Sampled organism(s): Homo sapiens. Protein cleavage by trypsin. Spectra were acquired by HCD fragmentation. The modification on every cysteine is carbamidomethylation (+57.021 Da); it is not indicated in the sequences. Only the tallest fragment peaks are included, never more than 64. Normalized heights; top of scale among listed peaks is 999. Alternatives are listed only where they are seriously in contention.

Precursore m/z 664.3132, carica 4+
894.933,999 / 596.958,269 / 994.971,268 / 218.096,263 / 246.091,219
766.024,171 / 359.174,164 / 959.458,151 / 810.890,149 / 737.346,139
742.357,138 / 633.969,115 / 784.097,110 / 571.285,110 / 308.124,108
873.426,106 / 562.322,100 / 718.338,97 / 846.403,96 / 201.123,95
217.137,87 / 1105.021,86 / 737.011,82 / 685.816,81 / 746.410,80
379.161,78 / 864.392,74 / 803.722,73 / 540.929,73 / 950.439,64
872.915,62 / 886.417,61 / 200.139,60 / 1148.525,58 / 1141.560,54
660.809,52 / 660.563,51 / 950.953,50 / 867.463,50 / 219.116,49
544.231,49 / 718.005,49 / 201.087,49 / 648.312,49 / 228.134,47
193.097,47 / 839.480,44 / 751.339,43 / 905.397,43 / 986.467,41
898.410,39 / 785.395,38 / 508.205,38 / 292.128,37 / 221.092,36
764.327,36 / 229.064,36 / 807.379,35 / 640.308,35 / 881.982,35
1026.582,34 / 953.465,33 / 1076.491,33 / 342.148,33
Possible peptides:
1) NMLSGYAEPAHINDFMFEQQRR - 99%
Chemical formula: C115H172N34O35S2 | Calculated mass: 2653.2166 Da | Intensity explained: 77% | Backbone bonds with an ion: 12 of 21 | Taxon: Homo sapiens | Neutral mass: 2653.224 Da | Residues whose order the peaks leave open: N1-M2, N13-D14, F15-R22
Assignments: int GY-CO = 193.10, int IN-CO = 200.14, int AE = 201.09, int LS = 201.12, a2 = 218.10, int GY = 221.09, int IN = 228.13, b2-NH3 = 229.06, b2 = 246.09, int GYA = 292.13, int SGY = 308.12, b3-NH3 = 342.15, b3 = 359.17, int SGYA = 379.16, y12³⁺ = 540.93, y8²⁺ = 571.29, y14³⁺ = 596.96, int PAHIND = 648.31, y10²⁺ = 685.82, y17³⁺ = 718.01, y17³⁺ M+1 = 718.34, y18³⁺ = 737.01, y18³⁺ M+1 = 737.35, y11²⁺ = 742.36, y19³⁺ = 766.02, y20³⁺ = 803.72, y12²⁺ = 810.89, y13²⁺ = 846.40, y14-NH3²⁺ = 886.42, y14²⁺ = 894.93, y15-H2O²⁺ = 950.44, y15-NH3²⁺ = 950.95, y15²⁺ = 959.46, y16-NH3²⁺ = 986.47, y16²⁺ = 994.97, y17²⁺ = 1076.49, y18²⁺ = 1105.02, y8 = 1141.56, y19²⁺ = 1148.53